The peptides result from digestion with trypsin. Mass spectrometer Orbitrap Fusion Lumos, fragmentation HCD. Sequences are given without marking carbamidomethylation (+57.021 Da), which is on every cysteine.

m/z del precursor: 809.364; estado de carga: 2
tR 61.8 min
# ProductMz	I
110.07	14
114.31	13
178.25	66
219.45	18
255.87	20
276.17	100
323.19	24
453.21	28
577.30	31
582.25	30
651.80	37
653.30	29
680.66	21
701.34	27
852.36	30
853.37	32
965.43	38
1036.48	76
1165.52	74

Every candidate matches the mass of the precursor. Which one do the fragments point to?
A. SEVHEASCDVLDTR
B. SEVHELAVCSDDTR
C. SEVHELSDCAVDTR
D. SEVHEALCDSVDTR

Candidate D: SEVHEALCDSVDTR. Matched b and y fragment ions: 9 for A, 8 for B, 7 for C and 11 for D.

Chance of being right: 99%
Peak assignments: 110.07: imm. H, 276.17: y2, 453.21: b4, 577.30: y5, 582.25: b5, 651.80: y11²⁺, 653.30: b6, 701.34: y12²⁺, 852.36: y7, 853.37: y7 isotope, 965.43: y8, 1036.48: y9, 1165.52: y10